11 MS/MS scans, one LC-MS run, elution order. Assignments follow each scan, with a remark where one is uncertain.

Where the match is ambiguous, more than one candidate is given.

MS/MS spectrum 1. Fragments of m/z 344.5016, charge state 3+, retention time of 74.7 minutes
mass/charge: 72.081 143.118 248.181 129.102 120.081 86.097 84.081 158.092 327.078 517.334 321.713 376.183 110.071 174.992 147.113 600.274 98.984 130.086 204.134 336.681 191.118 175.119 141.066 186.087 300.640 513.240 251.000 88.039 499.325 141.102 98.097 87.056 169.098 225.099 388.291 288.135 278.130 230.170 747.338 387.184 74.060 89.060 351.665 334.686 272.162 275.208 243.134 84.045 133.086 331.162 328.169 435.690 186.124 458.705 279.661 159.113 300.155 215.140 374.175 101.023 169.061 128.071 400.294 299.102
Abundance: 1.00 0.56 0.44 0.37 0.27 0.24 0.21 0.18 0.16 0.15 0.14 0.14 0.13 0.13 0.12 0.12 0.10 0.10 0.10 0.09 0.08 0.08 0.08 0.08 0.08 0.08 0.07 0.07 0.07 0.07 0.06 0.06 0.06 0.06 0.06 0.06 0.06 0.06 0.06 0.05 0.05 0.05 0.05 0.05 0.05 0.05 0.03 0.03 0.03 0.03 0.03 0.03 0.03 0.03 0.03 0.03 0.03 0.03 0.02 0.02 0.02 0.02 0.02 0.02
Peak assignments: imm V = 72.081 | y1++ = 74.060 | imm K-NH3 = 84.081 | imm N = 87.056 | imm H = 110.071 | imm F = 120.081 | y1-H2O+ = 129.102 | y1-NH3+ = 130.086 | y1+ = 147.113 | a2+ = 186.124 | y5++ = 300.640 | y6++ = 374.175 | y3+ = 376.183 | y4+ = 513.240 | y5+ = 600.274 | y6+ = 747.338
Candidate: VNAFSHGD[Carbamidomethyl]K
Match confidence: 70%

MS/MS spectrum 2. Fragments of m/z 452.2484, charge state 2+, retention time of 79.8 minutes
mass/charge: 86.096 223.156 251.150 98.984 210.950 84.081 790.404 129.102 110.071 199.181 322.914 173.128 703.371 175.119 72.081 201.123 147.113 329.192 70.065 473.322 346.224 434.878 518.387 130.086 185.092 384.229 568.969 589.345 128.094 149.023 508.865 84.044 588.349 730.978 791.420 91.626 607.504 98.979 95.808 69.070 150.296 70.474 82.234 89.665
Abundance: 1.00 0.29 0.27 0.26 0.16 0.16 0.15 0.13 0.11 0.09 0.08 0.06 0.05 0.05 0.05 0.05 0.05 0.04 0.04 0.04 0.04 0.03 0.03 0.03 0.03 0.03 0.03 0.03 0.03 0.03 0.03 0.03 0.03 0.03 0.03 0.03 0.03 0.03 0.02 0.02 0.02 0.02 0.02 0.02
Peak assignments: imm L/I = 86.096 | a2+ = 173.128 | y1+ = 175.119 | b2+ = 201.123 | y3+ = 473.322 | y4+ = 588.349 | y5+ = 703.371 | y6+ = 790.404
Candidate: ISDDIK[Carbamidomethyl]R
Match confidence: 70%

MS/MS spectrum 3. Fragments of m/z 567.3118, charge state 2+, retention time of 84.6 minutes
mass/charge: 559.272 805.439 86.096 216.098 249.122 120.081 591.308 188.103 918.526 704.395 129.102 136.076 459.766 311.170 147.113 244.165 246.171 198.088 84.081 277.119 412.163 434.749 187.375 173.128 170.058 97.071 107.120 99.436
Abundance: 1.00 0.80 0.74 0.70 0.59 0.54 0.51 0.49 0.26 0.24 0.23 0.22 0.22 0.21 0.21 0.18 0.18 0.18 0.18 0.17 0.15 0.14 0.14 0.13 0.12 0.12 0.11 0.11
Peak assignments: imm K-NH3 = 84.081 | imm L/I = 86.096 | y1-H2O+ = 129.102 | y1+ = 147.113 | a2+ = 188.103 | b2-H2O+ = 198.088 | b2+ = 216.098 | b3-H2O+ = 311.170 | y8++ = 459.766 | y5+ = 591.308 | y6+ = 704.395 | y7+ = 805.439 | y8+ = 918.526
Candidate: NTITIK[Carbamidomethyl]GSDK
Match confidence: 45%
Close rivals: NTITIKGSD[Carbamidomethyl]K (confidence 25%)
Same sequence; the site is what is uncertain.

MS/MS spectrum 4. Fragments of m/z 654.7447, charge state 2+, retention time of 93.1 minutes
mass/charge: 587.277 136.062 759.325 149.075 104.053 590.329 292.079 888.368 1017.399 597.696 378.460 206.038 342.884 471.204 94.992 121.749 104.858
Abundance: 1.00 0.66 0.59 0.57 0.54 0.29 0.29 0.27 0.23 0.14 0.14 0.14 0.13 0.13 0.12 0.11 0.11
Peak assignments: imm M = 104.053 | b2+ = 292.079 | y5+ = 587.277 | y7+ = 759.325 | y8+ = 888.368
Candidate: MC[Carbamidomethyl]EEGN[Deamidated]GPEER
Match confidence: 90%
Calculated monoisotopic mass: 1307.4758 Da; Share of listed intensity explained: 49%; Order taken from the database: M1-C2, G5-N6, G7-R11

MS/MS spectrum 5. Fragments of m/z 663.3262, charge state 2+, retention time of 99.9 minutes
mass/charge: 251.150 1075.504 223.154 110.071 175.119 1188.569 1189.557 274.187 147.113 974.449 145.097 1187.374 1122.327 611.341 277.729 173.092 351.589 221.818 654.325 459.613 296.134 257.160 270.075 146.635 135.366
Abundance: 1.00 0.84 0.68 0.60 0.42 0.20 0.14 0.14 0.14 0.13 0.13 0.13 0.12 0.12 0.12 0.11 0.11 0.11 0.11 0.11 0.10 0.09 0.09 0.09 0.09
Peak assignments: imm H = 110.071 | y1+ = 175.119 | a2+ = 223.154 | b2+ = 251.150 | y2-NH3+ = 257.160 | y2+ = 274.187 | p-H2O++ = 654.325 | y8+ = 974.449 | y9+ = 1075.504
Candidate: HLTNEEAAE[Carbamidomethyl]VR
Match confidence: 25%
Close rivals: HLTNE[Carbamidomethyl]EAAEVR (confidence 25%); HLTNEE[Carbamidomethyl]AAEVR (confidence 25%)
Same sequence; the site is what is uncertain.

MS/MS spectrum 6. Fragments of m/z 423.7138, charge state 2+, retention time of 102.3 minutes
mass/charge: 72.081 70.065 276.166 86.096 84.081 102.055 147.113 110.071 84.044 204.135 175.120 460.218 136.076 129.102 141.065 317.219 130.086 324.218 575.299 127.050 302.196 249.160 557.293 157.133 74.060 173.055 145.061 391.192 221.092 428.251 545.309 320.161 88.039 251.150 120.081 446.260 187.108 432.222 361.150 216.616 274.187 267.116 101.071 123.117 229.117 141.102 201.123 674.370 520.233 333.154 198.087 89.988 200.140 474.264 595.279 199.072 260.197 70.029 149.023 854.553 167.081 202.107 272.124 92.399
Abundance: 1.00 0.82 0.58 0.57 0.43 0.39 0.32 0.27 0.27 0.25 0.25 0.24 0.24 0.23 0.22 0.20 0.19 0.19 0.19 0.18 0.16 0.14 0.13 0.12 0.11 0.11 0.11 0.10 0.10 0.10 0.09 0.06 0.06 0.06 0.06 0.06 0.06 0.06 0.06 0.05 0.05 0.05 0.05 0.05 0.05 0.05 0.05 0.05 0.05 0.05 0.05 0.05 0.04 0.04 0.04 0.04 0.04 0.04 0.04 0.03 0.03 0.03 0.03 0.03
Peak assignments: imm V = 72.081 | imm E-H2O = 84.044 | imm K-NH3 = 84.081 | imm L/I = 86.096 | imm D = 88.039 | imm E = 102.055 | y1-H2O+ = 129.102 | y1-NH3+ = 130.086 | a2+ = 145.061 | y1+ = 147.113 | b2+ = 173.055 | y2+ = 260.197 | b3+ = 272.124 | y3-H2O+ = 428.251 | y3+ = 446.260 | y4-H2O+ = 557.293 | y4+ = 575.299 | y5+ = 674.370
Candidate: GDVEE[Carbamidomethyl]LK
Match confidence: 60%

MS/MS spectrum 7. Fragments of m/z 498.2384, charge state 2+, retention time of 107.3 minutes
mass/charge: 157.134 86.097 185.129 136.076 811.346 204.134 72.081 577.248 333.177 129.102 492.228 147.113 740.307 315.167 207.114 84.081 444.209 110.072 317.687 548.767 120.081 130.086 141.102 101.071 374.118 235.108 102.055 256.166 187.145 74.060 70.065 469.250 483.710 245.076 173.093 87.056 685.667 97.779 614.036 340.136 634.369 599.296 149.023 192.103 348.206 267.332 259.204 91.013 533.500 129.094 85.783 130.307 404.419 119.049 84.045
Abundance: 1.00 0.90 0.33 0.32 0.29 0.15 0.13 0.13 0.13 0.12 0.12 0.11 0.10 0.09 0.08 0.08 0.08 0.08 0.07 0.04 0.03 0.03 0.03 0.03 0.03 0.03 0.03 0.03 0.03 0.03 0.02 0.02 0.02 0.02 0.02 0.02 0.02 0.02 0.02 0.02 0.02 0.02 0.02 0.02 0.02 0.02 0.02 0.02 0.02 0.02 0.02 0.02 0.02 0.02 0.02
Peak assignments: imm E-H2O = 84.045 | imm K-NH3 = 84.081 | imm L/I = 86.097 | imm E = 102.055 | y1-H2O+ = 129.102 | y1-NH3+ = 130.086 | imm Y = 136.076 | y1+ = 147.113 | a2+ = 157.134 | b2+ = 185.129 | int(AY-CO) = 207.114 | int(AY) = 235.108 | int(DE) = 245.076 | b3+ = 256.166 | y2-H2O+ = 315.167 | y2+ = 333.177 | y3-H2O+ = 444.209 | y4+ = 577.248 | y5+ = 740.307 | y6+ = 811.346
Candidate: AIAYDEE[Carbamidomethyl]K
Match confidence: 75%

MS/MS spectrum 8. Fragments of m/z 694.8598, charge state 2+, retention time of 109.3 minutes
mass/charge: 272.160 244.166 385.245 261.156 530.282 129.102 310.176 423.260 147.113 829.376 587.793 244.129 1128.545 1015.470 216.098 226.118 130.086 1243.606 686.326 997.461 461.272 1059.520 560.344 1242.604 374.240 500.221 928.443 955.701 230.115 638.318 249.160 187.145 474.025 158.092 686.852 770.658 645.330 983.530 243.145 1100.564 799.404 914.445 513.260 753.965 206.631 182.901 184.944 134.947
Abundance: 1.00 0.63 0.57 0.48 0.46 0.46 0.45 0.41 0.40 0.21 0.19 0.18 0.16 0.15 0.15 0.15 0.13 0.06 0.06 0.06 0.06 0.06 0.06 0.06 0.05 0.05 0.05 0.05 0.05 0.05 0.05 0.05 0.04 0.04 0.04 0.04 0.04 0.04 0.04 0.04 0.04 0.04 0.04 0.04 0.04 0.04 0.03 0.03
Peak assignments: y1-H2O+ = 129.102 | y1-NH3+ = 130.086 | y1+ = 147.113 | a2+ = 187.145 | y2-H2O+ = 243.145 | y2-NH3+ = 244.129 | y2+ = 261.156 | y3+ = 374.240 | y4+ = 461.272 | int(N[Deamidated]NRN) = 500.221 | y9++ = 530.282 | y5+ = 560.344 | y10++ = 587.793 | y11++ = 638.318 | b7+ = 829.376 | b8+ = 928.443 | b9-H2O+ = 997.461 | b9+ = 1015.470 | a10+ = 1100.564 | b10+ = 1128.545 | b11+ = 1242.604 | b11+ isotope = 1243.606
Candidate: ITN[Deamidated]NRNDVSINK
Match confidence: 70%
Close rivals: ITNNRN[Deamidated]DVSINK (confidence 15%); ITNN[Deamidated]RNDVSINK (confidence 10%)
Same sequence; the site is what is uncertain.

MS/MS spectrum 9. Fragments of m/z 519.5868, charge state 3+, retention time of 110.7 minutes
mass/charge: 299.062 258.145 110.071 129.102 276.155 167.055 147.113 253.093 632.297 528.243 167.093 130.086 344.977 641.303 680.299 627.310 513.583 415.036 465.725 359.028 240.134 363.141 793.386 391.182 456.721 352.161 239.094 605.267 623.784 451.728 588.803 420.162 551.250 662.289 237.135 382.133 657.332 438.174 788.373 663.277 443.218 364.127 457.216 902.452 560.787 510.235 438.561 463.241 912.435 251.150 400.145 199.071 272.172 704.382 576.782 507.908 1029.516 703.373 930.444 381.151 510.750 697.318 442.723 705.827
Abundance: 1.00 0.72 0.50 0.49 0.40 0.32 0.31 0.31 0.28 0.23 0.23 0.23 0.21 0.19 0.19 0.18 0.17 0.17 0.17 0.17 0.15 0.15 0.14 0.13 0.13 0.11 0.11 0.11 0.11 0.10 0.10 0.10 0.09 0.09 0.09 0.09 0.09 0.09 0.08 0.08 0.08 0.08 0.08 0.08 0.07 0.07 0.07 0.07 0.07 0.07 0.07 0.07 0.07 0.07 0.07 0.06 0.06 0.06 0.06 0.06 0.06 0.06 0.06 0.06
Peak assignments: imm H = 110.071 | y1-H2O+ = 129.102 | y1-NH3+ = 130.086 | y1+ = 147.113 | int(HV) = 237.135 | int(HL) = 251.150 | int(HD) = 253.093 | y2-H2O+ = 258.145 | y2+ = 276.155 | int(VHD) = 352.161 | b3-H2O+ = 363.141 | b3-NH3+ = 364.127 | b3+ = 381.151 | int(HDE) = 382.133 | y3+ = 391.182 | y10+++ = 438.561 | b7-H2O++ = 456.721 | b7-NH3++ = 457.216 | b7++ = 465.725 | y4-H2O+ = 510.235 | p-H2O+++ = 513.583 | y4+ = 528.243 | y9++ = 588.803 | y5+ = 627.310 | b10-H2O++ = 632.297 | b10++ = 641.303 | y10++ = 657.332 | b5-H2O+ = 662.289 | b5-NH3+ = 663.277 | b5+ = 680.299 | b11++ = 705.827 | b6+ = 793.386 | a7+ = 902.452 | b7-H2O+ = 912.435 | b7+ = 930.444 | b8+ = 1029.516
Candidate: ENHLE[Carbamidomethyl]IHVHDEK
Match confidence: 60%
Close rivals: ENH[Carbamidomethyl]LEIHVHDEK (confidence 5%)
Same sequence; the site is what is uncertain.

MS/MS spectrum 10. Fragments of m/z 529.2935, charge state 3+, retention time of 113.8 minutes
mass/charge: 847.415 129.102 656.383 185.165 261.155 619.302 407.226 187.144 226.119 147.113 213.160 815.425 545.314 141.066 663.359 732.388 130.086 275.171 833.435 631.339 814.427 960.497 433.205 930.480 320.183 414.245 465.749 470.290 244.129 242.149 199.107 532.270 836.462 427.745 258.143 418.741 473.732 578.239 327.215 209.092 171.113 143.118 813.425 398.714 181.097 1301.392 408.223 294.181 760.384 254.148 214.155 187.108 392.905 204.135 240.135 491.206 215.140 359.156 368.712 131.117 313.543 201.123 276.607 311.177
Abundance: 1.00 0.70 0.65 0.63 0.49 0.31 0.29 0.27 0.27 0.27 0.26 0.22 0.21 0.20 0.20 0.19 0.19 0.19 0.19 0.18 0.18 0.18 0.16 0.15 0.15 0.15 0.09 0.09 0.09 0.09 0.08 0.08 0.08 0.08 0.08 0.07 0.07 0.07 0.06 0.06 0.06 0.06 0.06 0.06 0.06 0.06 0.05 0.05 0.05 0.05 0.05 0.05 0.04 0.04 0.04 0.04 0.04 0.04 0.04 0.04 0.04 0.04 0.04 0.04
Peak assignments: y1-H2O+ = 129.102 | y1-NH3+ = 130.086 | y1+ = 147.113 | y2-NH3+ = 244.129 | y2+ = 261.155 | b5-NH3++ = 320.183 | b2+ = 327.215 | y3-NH3+ = 359.156 | b6-NH3++ = 368.712 | b3+ = 414.245 | b7-H2O++ = 418.741 | b7++ = 427.745 | y4+ = 433.205 | y9++ = 465.749 | y5+ = 532.270 | y6+ = 619.302 | b5+ = 656.383 | b12++ = 663.359 | y7+ = 732.388 | y8-H2O+ = 815.425 | y8+ = 833.435 | b7-H2O+ = 836.462 | y9+ = 930.480
Candidate: [Carbamidomethyl]-RLSNKPTISVGDNK
Match confidence: 70%

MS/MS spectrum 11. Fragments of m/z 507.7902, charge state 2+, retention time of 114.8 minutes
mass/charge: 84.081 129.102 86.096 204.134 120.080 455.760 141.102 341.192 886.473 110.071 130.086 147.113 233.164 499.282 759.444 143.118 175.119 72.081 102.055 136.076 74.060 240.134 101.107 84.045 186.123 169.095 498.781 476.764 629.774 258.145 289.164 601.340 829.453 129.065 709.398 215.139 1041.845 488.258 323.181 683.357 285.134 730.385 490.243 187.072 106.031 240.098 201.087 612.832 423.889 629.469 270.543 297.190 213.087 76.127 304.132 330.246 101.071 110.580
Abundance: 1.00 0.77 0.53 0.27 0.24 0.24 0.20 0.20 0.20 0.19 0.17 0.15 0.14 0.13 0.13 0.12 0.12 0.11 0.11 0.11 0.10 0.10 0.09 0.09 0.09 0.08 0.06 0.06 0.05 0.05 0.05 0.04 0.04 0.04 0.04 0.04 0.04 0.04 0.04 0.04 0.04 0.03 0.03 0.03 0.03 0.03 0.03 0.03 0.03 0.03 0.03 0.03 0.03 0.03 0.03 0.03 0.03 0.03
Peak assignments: imm V = 72.081 | imm E-H2O = 84.045 | imm K-NH3 = 84.081 | imm L/I = 86.096 | a1+ = 101.107 | imm E = 102.055 | imm H = 110.071 | imm F = 120.080 | y1-H2O+ = 129.102 | y1-NH3+ = 130.086 | y1+ = 147.113 | b2-NH3+ = 169.095 | b2+ = 186.123 | y2-H2O+ = 323.181 | y2+ = 341.192 | y3+ = 488.258 | p-H2O++ = 498.781 | y4+ = 601.340 | y5+ = 730.385 | y6+ = 829.453 | y7+ = 886.473
Candidate: KGVELFH[Carbamidomethyl]K
Match confidence: 75%

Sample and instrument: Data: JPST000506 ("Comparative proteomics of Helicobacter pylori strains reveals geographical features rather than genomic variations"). Experimental condition: organism: Helicobacter pylori. Digestion of the proteins employed trypsin.